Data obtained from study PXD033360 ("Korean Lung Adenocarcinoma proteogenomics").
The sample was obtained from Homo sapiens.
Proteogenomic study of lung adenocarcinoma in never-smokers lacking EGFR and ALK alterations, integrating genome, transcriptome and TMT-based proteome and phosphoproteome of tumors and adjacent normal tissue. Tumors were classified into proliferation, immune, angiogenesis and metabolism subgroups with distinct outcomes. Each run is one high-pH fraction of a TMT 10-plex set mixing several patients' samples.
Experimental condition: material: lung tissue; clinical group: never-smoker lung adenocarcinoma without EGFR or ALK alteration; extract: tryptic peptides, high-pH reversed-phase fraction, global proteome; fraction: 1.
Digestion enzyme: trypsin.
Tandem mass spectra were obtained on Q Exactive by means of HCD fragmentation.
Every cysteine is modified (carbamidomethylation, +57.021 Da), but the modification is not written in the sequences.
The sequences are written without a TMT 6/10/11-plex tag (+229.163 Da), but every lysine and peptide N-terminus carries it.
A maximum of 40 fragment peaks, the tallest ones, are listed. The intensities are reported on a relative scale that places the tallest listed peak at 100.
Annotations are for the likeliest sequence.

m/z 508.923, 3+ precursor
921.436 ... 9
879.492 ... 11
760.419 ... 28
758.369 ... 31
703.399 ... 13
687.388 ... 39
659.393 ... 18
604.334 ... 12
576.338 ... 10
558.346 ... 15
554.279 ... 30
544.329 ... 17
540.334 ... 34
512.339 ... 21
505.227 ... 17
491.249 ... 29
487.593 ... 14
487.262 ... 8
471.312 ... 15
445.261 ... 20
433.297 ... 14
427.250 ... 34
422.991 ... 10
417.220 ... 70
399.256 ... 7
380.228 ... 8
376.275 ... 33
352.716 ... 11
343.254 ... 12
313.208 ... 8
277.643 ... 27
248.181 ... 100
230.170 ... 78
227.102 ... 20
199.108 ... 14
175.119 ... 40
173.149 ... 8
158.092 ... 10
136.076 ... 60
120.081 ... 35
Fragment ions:
120.081,immonium F
136.076,immonium Y
158.092,y1-NH3+
175.119,y1+
230.170,whole tag
277.643,y5++
417.220,y4+
427.250,b2-CH4SO+
487.593,precursor-CH4SO+++
491.249,b2+
540.334,b3-CH4SO+
554.279,y5+
576.338,a3+
604.334,b3+
703.399,b4-CH4SO+
758.369,y7+
760.419,b5-CH4SO+
921.436,y8+
Shortlist: {"M[Oxidation]NLYGFHGGQR": 0.99}
Monoisotopic mass: 1523.7506 Da; Explained intensity: 57%; Protein: Tenascin-X (TNXB, P22105)